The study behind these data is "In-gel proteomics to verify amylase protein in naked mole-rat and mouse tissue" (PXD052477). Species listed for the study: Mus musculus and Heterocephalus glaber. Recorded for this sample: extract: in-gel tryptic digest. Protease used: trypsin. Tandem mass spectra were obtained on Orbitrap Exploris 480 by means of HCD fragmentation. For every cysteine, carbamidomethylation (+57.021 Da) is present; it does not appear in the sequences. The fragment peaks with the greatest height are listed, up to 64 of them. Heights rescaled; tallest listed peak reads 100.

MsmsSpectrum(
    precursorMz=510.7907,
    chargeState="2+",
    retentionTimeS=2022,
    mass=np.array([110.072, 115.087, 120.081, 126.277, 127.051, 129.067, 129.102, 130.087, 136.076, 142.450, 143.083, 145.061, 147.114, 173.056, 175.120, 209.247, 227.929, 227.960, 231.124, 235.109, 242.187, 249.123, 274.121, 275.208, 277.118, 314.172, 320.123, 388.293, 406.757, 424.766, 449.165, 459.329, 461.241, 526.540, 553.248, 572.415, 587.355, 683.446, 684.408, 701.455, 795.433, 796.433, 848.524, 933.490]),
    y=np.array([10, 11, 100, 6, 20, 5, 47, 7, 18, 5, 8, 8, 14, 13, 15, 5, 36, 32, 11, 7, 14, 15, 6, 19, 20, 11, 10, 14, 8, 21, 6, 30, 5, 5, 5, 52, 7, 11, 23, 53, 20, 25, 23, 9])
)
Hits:
- GDFELALKK (0.99)
PTMs: none | Elemental formula: C47H77N11O14 | Calculated monoisotopic mass: 1019.5651 Da | Precursor mass error: +1.7 ppm | Share of listed intensity explained: 62% | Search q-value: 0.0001
Annotation: 147.114 = y1 | 275.208 = y2 | 388.293 = y3 | 459.329 = y4 | 572.415 = y5 | 701.455 = y6 | 848.524 = y7 | 424.766 = y7++ | 173.056 = b2 | 320.123 = b3 | 449.165 = b4 | 129.102 = y1-H2O | 130.087 = y1-NH3 | 683.446 = y6-H2O | 145.061 = a2 | 242.187 = internal-LK | 249.123 = internal-FE-CO | 277.118 = internal-FE | 314.172 = internal-ELA | 461.241 = internal-FELA | 120.081 = immonium F